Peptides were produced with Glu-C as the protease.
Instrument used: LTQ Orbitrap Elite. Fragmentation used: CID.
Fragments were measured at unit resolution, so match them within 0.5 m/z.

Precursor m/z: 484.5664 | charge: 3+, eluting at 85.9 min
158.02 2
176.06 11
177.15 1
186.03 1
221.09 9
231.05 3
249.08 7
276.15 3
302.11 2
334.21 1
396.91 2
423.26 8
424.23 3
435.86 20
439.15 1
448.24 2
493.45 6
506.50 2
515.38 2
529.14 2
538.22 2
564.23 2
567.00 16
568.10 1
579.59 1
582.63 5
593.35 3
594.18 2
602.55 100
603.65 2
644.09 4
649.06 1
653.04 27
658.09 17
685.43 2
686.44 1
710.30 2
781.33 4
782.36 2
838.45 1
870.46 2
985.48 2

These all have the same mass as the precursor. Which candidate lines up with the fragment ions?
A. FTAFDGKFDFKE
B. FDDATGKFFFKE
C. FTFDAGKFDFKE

Choose A, FTAFDGKFDFKE. For the b and y ions, the match counts are 14 for A, 5 for B and 12 for C.

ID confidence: 0.99
Peak annotations:
ion	m/z
a2	221.09
b2-H2O	231.05
b2	249.08
y2	276.15
b3-H2O	302.11
y3	423.26
y3 13C	424.23
y8++	493.45
b5-H2O	564.23
y9++	567.00
y10-H2O++	593.35
y10++	602.55
y11++ or b11++	653.04
y5	685.43
y5 13C	686.44
y7	870.46
y8	985.48